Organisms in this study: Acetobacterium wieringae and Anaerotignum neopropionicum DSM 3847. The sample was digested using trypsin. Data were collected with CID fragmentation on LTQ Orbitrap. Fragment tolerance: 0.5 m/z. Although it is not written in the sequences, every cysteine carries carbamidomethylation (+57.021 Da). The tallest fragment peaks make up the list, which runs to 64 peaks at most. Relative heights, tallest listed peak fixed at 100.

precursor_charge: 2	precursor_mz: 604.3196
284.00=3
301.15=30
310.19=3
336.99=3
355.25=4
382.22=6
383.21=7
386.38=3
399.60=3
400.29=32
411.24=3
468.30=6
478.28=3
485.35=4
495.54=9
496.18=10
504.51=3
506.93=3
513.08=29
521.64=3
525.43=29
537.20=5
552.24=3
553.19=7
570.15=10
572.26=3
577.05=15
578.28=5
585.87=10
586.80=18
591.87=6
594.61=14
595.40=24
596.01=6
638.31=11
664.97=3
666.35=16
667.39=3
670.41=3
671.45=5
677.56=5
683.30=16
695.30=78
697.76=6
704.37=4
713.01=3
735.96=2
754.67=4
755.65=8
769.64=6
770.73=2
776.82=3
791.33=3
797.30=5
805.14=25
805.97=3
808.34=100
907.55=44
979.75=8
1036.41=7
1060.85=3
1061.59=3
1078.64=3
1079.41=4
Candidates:
  NGEVIGINTYK (0.99)
Mods: none | Molecular formula: C53H86N14O18 | Intensity explained: 68% | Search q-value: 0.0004 | Residues whose order the peaks leave open: N1-G2
Assigned peaks:
284.00=3 "b3-NH3"
301.15=30 "b3"
310.19=3 "y2"
336.99=3 "n/a"
355.25=4 "n/a"
382.22=6 "b4-H2O"
383.21=7 "b4-NH3"
386.38=3 "n/a"
399.60=3 "n/a"
400.29=32 "b4"
411.24=3 "y3"
468.30=6 "n/a"
478.28=3 "n/a"
485.35=4 "n/a"
495.54=9 "n/a"
496.18=10 "b5-NH3"
504.51=3 "n/a"
506.93=3 "n/a"
513.08=29 "b5"
521.64=3 "n/a"
525.43=29 "y4"
537.20=5 "n/a"
552.24=3 "b6-H2O"
553.19=7 "b6-NH3"
570.15=10 "b6"
572.26=3 "n/a"
577.05=15 "n/a"
578.28=5 "n/a"
585.87=10 "n/a"
586.80=18 "n/a"
591.87=6 "n/a"
594.61=14 "n/a"
595.40=24 "precursor-H2O 2+"
596.01=6 "n/a"
638.31=11 "y5"
664.97=3 "n/a"
666.35=16 "b7-NH3"
667.39=3 "b7-NH3 iso1"
670.41=3 "n/a"
671.45=5 "n/a"
677.56=5 "n/a"
683.30=16 "b7"
695.30=78 "y6"
697.76=6 "n/a"
704.37=4 "n/a"
713.01=3 "n/a"
735.96=2 "n/a"
754.67=4 "n/a"
755.65=8 "n/a"
769.64=6 "n/a"
770.73=2 "n/a"
776.82=3 "n/a"
791.33=3 "y7-NH3"
797.30=5 "b8"
805.14=25 "n/a"
805.97=3 "n/a"
808.34=100 "y7"
907.55=44 "y8"
979.75=8 "n/a"
1036.41=7 "y9"
1060.85=3 "n/a"
1061.59=3 "b10"
1078.64=3 "n/a"
1079.41=4 "n/a"